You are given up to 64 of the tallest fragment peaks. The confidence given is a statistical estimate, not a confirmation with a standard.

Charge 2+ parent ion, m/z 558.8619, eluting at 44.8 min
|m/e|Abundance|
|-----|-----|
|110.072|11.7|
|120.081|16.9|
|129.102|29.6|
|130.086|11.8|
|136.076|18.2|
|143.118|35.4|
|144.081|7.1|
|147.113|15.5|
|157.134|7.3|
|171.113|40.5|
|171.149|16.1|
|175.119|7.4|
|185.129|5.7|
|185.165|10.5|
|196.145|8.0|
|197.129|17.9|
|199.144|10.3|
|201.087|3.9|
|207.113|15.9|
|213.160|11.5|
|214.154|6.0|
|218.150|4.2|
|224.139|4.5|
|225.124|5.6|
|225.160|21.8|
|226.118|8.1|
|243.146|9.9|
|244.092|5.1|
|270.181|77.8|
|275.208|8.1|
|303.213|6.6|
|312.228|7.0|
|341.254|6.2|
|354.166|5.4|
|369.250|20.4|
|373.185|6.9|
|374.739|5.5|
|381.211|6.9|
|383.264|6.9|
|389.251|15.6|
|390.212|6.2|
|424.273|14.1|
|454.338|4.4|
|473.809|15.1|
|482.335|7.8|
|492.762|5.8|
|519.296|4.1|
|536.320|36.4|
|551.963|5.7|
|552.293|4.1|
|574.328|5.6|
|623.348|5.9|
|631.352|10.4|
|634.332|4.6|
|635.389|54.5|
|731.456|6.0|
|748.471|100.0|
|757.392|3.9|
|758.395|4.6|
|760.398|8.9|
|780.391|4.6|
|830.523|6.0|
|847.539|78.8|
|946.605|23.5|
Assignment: GLVVLVFNKK
Est. probability: 99%
Other candidates: none
Modified residues: none | Theoretical neutral mass: 1115.7067 Da | Mass error: +2.3 ppm | Protein: Nucleoporin p54 (NUP54, Q7Z3B4) | Protein's organism: Homo sapiens
Fragment ions: y1 +K (147.113); y2 +K (275.208); y3 +N (389.251); y4 +F (536.320); y5 +V (635.389); y6 +L (748.471); y6++ (374.739); y7 +V (847.539); y7++ (424.273); y8 +V (946.605); y8++ (473.809); b2 +GL (171.113); b3 +V (270.181); b4 +V (369.250); b5 +L (482.335); y1-H2O (129.102); y1-NH3 (130.086); y4-NH3 (519.296); a2 (143.118); a4 (341.254); a5 (454.338); internal-VV-CO (171.149); internal-LV-CO (185.165); internal-VV (199.144); internal-LV (213.160); internal-NK (243.146); internal-LVV (312.228); internal-FNK (390.212); immonium F (120.081)

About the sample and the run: Sample origin: Homo sapiens. The experiment used HCD for fragmentation.